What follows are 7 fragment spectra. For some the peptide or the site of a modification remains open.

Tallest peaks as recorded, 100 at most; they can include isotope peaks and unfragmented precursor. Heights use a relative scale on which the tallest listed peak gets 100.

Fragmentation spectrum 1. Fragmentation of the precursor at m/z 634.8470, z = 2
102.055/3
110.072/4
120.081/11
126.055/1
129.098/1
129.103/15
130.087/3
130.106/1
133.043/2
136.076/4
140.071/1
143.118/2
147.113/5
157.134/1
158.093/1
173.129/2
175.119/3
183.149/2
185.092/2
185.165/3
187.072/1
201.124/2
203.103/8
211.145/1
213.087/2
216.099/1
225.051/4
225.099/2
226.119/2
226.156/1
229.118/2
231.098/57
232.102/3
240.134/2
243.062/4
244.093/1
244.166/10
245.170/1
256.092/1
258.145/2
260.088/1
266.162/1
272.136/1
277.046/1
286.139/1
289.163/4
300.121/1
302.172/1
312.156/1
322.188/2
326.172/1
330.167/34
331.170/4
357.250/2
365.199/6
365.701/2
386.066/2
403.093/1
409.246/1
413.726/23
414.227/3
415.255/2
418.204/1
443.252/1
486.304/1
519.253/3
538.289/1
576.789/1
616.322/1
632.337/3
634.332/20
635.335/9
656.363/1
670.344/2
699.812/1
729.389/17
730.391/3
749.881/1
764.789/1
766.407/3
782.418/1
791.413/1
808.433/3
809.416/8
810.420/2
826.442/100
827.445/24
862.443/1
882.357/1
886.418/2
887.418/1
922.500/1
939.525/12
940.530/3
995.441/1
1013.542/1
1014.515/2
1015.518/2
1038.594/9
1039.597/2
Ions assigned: -
Putative peptide: not identified

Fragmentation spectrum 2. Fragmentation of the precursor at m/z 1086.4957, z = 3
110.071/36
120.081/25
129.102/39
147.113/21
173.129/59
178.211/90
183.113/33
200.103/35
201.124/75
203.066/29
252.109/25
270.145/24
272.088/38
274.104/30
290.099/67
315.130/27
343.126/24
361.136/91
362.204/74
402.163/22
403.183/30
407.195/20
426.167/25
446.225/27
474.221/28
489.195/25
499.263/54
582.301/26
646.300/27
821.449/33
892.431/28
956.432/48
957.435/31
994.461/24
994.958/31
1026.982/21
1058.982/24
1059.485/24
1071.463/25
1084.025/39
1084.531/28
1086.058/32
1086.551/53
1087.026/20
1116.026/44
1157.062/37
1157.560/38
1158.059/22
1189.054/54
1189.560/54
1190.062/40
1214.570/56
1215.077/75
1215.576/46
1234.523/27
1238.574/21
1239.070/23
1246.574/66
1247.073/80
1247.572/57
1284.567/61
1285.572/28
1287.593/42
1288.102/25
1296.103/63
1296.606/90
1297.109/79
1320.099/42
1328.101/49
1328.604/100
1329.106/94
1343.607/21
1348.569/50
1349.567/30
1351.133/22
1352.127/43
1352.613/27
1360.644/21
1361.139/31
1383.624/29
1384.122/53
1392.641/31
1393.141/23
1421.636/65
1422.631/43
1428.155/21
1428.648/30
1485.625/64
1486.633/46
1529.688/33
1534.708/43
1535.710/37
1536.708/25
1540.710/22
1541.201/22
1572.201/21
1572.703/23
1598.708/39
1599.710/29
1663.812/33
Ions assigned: y1 at 147.11, y3 at 362.20, y4 at 499.26, y5 at 646.30, y7 at 956.43, y8 at 1071.46, y9 at 1234.52, y10 at 1348.57, y11 at 1485.63, y12 at 1598.71, y15 2+ at 994.46, y16 2+ at 1058.98, y18 2+ at 1189.05, y19 2+ at 1246.57, y20 2+ at 1328.10, y25 2+ at 1572.20, b2 at 201.12, b4 at 403.18, b5 at 474.22, y1-H2O at 129.10, y5-CH4SO at 582.30, y7-CH4SO at 892.43, y10-CH4SO at 1284.57, y11-CH4SO at 1421.64, y12-CH4SO at 1534.71, y16-CH4SO 2+ at 1026.98, y18-CH4SO 2+ at 1157.06, y19-CH4SO 2+ at 1214.57, y20-CH4SO 2+ at 1296.10, b2-H2O at 183.11, b3-H2O at 270.15, a2 at 173.13, a5 at 446.23, internal-SSD-H2O at 272.09, internal-SDA at 274.10, internal-SSD at 290.10, internal-DAQ at 315.13, internal-SSDA at 361.14, internal-SDAQ at 402.16, internal-YDF at 426.17, H immonium at 110.07, F immonium at 120.08, y7 isotope at 957.44, y15 2+ isotope at 994.96, y16 2+ isotope at 1059.49, y18-CH4SO 2+ isotope at 1157.56, y18-CH4SO 2+ 2nd isotope at 1158.06, y18 2+ isotope at 1189.56, y18 2+ 2nd isotope at 1190.06, y19-CH4SO 2+ isotope at 1215.08, y19-CH4SO 2+ 2nd isotope at 1215.58, y19 2+ isotope at 1247.07, y19 2+ 2nd isotope at 1247.57, y10-CH4SO isotope at 1285.57, y20-CH4SO 2+ isotope at 1296.61, y20-CH4SO 2+ 2nd isotope at 1297.11, y20 2+ isotope at 1328.60, y20 2+ 2nd isotope at 1329.11, y10 isotope at 1349.57, y11-CH4SO isotope at 1422.63, y11 isotope at 1486.63, y12-CH4SO isotope at 1535.71, y12-CH4SO 2nd isotope at 1536.71, y25 2+ isotope at 1572.70, y12 isotope at 1599.71
Putative peptide: ISSDAQYDFLENFKLHNYDYFM(ox)HNTK at M+1
Estimated confidence: 0.99
Also possible: nothing close

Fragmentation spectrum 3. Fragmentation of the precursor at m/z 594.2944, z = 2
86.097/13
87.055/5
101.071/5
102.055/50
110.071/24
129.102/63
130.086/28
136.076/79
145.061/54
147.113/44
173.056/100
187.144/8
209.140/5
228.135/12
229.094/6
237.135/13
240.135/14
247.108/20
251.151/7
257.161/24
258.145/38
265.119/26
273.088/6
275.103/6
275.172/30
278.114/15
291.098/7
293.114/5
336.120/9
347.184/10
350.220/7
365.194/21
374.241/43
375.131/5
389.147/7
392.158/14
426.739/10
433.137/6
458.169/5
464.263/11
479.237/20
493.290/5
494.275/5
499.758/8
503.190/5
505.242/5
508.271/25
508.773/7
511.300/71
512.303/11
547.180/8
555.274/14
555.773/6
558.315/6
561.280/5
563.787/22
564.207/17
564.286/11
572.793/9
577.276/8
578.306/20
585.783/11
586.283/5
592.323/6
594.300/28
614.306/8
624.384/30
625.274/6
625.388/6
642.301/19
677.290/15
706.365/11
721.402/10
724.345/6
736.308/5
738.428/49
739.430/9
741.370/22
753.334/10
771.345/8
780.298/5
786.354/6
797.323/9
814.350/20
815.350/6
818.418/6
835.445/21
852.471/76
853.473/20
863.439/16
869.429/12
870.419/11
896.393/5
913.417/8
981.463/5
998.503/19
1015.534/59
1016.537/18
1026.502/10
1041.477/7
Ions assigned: y1 at 147.11, y2 at 275.17, y3 at 374.24, y4 at 511.30, y5 at 624.38, y6 at 738.43, y7 at 852.47, y7 2+ at 426.74, y8 at 1015.53, y8 2+ at 508.27, y1-H2O at 129.10, y1-NH3 at 130.09, y2-H2O at 257.16, y2-NH3 at 258.15, y4-H2O at 493.29, y4-NH3 at 494.28, y6-NH3 at 721.40, y7-NH3 at 835.45, y8-NH3 at 998.50, y8-NH3 2+ at 499.76, internal-HV-CO at 209.14, internal-NL at 228.14, internal-NN at 229.09, internal-HV at 237.14, internal-LH at 251.15, internal-YN at 278.11, internal-LHV at 350.22, internal-NLH at 365.19, internal-YNN at 392.16, internal-NLHV at 464.26, internal-NNLH at 479.24, internal-YNNL at 505.24, L/I immonium at 86.10, N immonium at 87.06, Q immonium at 101.07, E immonium at 102.06, H immonium at 110.07, Y immonium at 136.08, y8 2+ isotope at 508.77, y4 isotope at 512.30, y5 isotope at 625.39, y6 isotope at 739.43, y7 isotope at 853.47, y8 isotope at 1016.54
Putative peptide: (ac)-EYNNLHVQK at M+1
Estimated confidence: 0.90
Also possible: nothing close

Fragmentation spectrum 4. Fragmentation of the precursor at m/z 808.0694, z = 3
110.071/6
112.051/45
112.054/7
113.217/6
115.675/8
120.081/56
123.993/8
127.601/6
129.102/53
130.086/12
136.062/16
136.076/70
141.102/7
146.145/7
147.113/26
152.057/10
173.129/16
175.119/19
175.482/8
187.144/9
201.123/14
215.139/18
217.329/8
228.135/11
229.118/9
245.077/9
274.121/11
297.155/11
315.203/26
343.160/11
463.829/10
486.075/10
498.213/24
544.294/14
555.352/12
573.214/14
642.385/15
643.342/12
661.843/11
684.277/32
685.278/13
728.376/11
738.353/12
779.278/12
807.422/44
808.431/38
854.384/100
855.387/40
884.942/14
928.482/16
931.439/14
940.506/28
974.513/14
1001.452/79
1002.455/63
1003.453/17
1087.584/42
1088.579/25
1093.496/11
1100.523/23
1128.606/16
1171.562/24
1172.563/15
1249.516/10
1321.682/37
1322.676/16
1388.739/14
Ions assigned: y1 at 175.12, y3 at 498.21, y5 at 684.28, y7 at 854.38, y8 at 1001.45, y9 at 1100.52, y10 at 1171.56, b5 at 555.35, b6 at 642.39, b9 at 940.51, b10 at 1087.58, b10 2+ at 544.29, b12 at 1321.68, internal-IS-CO at 173.13, internal-IS at 201.12, F immonium at 120.08, Y immonium at 136.08, y5 isotope at 685.28, y7 isotope at 855.39, y8 isotope at 1002.46, y8 2nd isotope at 1003.45, b10 isotope at 1088.58, y10 isotope at 1172.56, b12 isotope at 1322.68
Putative peptide: KALEISPSNFYAVFGLADC(cam)YR at M+1
Estimated confidence: 0.99
Also possible: nothing close

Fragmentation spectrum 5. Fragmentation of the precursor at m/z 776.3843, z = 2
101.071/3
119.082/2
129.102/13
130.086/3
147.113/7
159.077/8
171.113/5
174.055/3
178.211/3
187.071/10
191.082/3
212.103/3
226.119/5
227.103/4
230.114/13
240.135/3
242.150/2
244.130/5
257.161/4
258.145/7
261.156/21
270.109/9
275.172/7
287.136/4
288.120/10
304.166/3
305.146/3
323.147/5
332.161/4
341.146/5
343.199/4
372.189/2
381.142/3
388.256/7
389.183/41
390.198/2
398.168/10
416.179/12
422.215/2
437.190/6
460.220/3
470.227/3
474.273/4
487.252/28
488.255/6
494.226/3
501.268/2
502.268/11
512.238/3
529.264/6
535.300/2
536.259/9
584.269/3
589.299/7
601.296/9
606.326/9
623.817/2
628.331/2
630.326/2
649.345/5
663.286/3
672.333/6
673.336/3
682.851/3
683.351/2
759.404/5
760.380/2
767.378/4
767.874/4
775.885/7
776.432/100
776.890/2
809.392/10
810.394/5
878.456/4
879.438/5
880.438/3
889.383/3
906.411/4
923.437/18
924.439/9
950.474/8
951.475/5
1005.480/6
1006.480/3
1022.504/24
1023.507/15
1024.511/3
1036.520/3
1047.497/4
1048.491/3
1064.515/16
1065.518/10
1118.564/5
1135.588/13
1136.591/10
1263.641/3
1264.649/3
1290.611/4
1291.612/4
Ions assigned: y1 at 147.11, y2 at 261.16, y3 at 390.20, y4 at 487.25, y5 at 601.30, y6 at 672.33, y7 at 809.39, y8 at 923.44, y9 at 1022.50, y10 at 1135.59, y11 at 1263.64, y12 2+ at 682.85, b2 at 187.07, b3 at 288.12, b4 at 416.18, b5 at 529.26, b6 at 628.33, b8 at 879.44, b9 at 950.47, b10 at 1064.52, b12 at 1290.61, y1-H2O at 129.10, y1-NH3 at 130.09, y2-NH3 at 244.13, y3-H2O at 372.19, y4-NH3 at 470.23, y5-NH3 at 584.27, y8-NH3 at 906.41, y9-NH3 at 1005.48, y10-NH3 at 1118.56, y11-NH3 2+ at 623.82, b3-H2O at 270.11, b4-H2O at 398.17, b5-NH3 at 512.24, b10-NH3 at 1047.50, a2 at 159.08, a5 at 501.27, a10 at 1036.52, prec-NH3 2+ at 767.38, prec 2+ at 775.89, internal-NP at 212.10, internal-PE at 227.10, internal-TQ at 230.11, internal-QI at 242.15, internal-NHA at 323.15, internal-NPE at 341.15, internal-TQI at 343.20, internal-VNHA at 422.22, internal-NHAN at 437.19, Q immonium at 101.07, y4 isotope at 488.26, a5 isotope at 502.27, y6 isotope at 673.34, y12 2+ isotope at 683.35, prec-NH3 2+ isotope at 767.87, y7 isotope at 810.39, b8 isotope at 880.44, y8 isotope at 924.44, b9 isotope at 951.48, y9-NH3 isotope at 1006.48, y9 isotope at 1023.51, y9 2nd isotope at 1024.51, b10-NH3 isotope at 1048.49, b10 isotope at 1065.52, y10 isotope at 1136.59, y11 isotope at 1264.65, b12 isotope at 1291.61
Putative peptide: N(deam)ATQIVNHANPENK at M+1
Estimated confidence: 0.99
Also possible: nothing close

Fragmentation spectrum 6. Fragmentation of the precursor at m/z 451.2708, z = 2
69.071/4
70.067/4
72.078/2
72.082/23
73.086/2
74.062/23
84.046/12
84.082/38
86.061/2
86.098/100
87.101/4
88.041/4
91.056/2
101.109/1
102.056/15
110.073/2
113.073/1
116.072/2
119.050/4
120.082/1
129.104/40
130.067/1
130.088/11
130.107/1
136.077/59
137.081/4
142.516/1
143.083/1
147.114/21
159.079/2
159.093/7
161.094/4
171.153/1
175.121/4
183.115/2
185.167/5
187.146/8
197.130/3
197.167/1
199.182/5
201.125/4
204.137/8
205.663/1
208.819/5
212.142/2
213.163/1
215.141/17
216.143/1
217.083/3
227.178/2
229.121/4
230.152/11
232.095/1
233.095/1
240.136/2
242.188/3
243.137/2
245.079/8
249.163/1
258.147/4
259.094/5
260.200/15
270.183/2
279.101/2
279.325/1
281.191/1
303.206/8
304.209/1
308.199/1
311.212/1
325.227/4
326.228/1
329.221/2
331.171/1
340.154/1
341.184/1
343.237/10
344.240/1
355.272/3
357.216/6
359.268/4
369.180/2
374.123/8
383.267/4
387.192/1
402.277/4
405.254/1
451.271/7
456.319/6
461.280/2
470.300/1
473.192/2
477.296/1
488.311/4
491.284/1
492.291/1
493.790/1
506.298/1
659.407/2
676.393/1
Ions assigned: y1 at 147.11, y2 at 260.20, y4 at 488.31, b2 at 242.19, b3 at 357.22, y1-H2O at 129.10, y1-NH3 at 130.09, y4-H2O at 470.30, a1 at 101.11, a3 at 329.22, prec 2+ at 451.27, K-NH3 immonium at 84.08, L/I immonium at 86.10, D immonium at 88.04, L/I immonium isotope at 87.10, y1-H2O isotope at 130.11
Putative peptide: KIDGLN(deam)IK
Estimated confidence: 0.90
Also possible: KIDGLNIK at M+1 (prob. 0.05)
Either deamidation, or the instrument picked a heavier isotope.

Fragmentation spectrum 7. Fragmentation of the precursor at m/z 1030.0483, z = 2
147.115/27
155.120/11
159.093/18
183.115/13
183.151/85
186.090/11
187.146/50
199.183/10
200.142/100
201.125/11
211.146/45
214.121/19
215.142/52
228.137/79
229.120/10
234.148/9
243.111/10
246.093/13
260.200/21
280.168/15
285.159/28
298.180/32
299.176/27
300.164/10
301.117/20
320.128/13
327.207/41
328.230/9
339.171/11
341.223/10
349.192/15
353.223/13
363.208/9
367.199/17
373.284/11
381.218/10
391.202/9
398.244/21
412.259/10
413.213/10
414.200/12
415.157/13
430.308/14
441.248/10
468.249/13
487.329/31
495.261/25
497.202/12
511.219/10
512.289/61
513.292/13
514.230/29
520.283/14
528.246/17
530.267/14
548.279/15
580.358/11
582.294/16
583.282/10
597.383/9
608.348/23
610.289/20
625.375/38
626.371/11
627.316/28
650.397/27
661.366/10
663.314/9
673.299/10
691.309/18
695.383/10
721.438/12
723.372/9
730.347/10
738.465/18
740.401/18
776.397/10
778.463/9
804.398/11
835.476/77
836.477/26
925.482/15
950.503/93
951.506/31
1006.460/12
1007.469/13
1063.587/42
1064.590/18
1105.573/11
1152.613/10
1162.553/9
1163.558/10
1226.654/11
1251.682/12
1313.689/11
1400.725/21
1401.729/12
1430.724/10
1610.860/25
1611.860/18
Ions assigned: y1 at 147.12, y2 at 260.20, y3 at 373.28, y4 at 430.31, y5 at 487.33, y6 at 650.40, y8 at 835.48, y9 at 950.50, y10 at 1063.59, y11 at 1226.65, y12 at 1313.69, y8 isotope at 836.48, y9 isotope at 951.51, y10 isotope at 1064.59
Putative peptide: (ac)-VILPIS(ph)SYIN(deam)GQYGGLIK at M+1
Estimated confidence: 0.95
Also possible: (ac)-VILPISS(ph)YIN(deam)GQYGGLIK at M+1 (prob. 0.05)
These differ only in where the modification sits.

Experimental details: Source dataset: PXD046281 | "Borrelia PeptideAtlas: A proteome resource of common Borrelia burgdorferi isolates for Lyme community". The biological material was derived from Borreliella burgdorferi. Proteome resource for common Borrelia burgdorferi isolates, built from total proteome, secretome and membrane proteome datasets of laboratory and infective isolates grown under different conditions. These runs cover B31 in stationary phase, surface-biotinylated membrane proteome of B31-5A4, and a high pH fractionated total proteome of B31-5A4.